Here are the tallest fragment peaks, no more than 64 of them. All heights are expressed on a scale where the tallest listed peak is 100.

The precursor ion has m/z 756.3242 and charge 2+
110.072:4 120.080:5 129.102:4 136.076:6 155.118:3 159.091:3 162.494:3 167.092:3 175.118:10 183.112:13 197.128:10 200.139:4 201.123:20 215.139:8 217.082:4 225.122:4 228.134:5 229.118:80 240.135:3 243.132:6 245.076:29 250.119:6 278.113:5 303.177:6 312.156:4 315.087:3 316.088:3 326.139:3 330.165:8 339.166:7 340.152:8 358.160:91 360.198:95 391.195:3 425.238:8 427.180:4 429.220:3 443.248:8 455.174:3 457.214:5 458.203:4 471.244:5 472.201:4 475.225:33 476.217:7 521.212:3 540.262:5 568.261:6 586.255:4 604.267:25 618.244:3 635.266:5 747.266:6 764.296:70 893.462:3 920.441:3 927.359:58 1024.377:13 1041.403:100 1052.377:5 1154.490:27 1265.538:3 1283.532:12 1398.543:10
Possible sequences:
  IDEINYC(+57.02)EN(+0.98)GQR (99%)
Chemical formula: C61H94N18O25S
Theoretical neutral mass: 1510.6358 Da
Precursor error: -1.3 ppm
Intensity explained: 86%
Bonds covered: 10 of 11
Observed mass: 1510.634 Da
Order taken from the database: I1-D2
Peak annotations:
1041.403	y8
360.198	y3
358.160	b3
229.118	b2
764.296	y6
927.359	y7
475.225	y4
245.076	internal DE
1154.490	y9
604.267	y5
201.123	a2
1024.377	y8-NH3
1283.532	y10
175.118	y1
330.165	a3
443.248	a4
340.152	b3-H2O
215.139	internal EI-CO
136.076	Imm-Y
243.132	internal EI
250.119	internal NY-CO
747.266	y6-NH3
303.177	y2
568.261	b5-NH3
471.244	b4
228.134	internal IN
278.113	internal NY
457.214	y4-H2O
458.203	y4-NH3
472.201	internal DEIN
217.082	internal DE-CO
225.122	internal EI-H2O
200.139	internal IN-CO
586.255	y5-H2O
455.174	y7-H2O²⁺
391.195	internal INY

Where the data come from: The specimen is from Plasmodium berghei anka. Recorded for this sample: strain: ANKA; extract: immunoprecipitation (on-bead digest). Acquisition instrument: Q Exactive HF.